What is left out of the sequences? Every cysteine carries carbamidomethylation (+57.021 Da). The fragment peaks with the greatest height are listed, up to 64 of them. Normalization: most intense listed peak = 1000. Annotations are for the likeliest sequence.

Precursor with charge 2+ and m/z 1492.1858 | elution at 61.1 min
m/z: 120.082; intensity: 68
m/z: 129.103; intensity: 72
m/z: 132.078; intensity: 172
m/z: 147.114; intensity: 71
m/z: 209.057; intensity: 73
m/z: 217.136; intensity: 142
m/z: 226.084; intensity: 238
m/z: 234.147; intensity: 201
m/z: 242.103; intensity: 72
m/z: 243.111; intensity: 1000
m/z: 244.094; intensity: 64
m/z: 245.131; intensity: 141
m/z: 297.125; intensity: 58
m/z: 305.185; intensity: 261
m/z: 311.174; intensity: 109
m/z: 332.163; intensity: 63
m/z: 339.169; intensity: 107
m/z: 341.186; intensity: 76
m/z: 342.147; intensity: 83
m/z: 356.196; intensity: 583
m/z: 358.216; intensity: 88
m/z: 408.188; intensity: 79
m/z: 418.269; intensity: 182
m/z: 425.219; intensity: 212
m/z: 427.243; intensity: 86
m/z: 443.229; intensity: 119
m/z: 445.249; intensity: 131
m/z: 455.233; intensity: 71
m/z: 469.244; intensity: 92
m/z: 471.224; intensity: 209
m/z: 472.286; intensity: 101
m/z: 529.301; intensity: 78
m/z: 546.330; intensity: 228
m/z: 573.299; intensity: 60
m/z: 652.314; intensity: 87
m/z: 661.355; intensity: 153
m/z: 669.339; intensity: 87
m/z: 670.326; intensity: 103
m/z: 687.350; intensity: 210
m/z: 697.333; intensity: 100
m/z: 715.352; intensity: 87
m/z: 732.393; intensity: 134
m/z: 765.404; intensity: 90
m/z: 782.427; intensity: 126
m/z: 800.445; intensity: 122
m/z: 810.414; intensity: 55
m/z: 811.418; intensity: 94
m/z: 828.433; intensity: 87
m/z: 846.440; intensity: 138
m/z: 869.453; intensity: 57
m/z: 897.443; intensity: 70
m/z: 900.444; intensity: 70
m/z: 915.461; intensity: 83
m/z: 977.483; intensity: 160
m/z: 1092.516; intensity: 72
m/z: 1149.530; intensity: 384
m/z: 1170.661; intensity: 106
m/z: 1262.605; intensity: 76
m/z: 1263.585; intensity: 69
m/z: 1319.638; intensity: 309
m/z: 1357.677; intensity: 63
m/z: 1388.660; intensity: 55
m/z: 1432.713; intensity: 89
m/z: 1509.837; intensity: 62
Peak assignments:
| m/z | ion |
|---|---|
| 147.114 | y1 +K |
| 234.147 | y2 +S |
| 305.185 | y3 +A |
| 418.269 | y4 +L |
| 546.330 | y5 +Q |
| 661.355 | y6 +D |
| 732.393 | y7 +A |
| 846.440 | y8 +N |
| 977.483 | y9 +M |
| 1092.516 | y10 +D |
| 1149.530 | y11 +G |
| 1262.605 | y12 +L |
| 1319.638 | y13 +G |
| 1432.713 | y14 +L |
| 243.111 | b2 +NQ |
| 356.196 | b3 +I |
| 443.229 | b4 +S |
| 687.350 | b6 +PF |
| 800.445 | b7 +I |
| 129.103 | y1-H2O |
| 529.301 | y5-NH3 |
| 828.433 | y8-H2O |
| 226.084 | b2-NH3 |
| 339.169 | b3-NH3 |
| 425.219 | b4-H2O |
| 669.339 | b6-H2O |
| 670.326 | b6-NH3 |
| 782.427 | b7-H2O |
| 869.453 | b8-H2O |
| 217.136 | int. PF-CO |
| 244.094 | int. DQ |
| 245.131 | int. PF |
| 332.163 | int. SPF |
| 358.216 | int. PFI |
| 445.249 | int. ISPF |
| 120.082 | F immonium |
Best hit: NQISPFISQMCNMLGLGDMNADQLASK
Confidence: strong
Mods: only the fixed ones
Formula: C124H203N35O42S4
Cleavages seen: 19 of 26
Protein match: ATPase GET3 (GET3, O43681)
Position in protein: 195-221
Precursor neutral mass: 2982.357 Da

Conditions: The sample is from Homo sapiens. The protease here was trypsin. Ion dissociation was performed by HCD.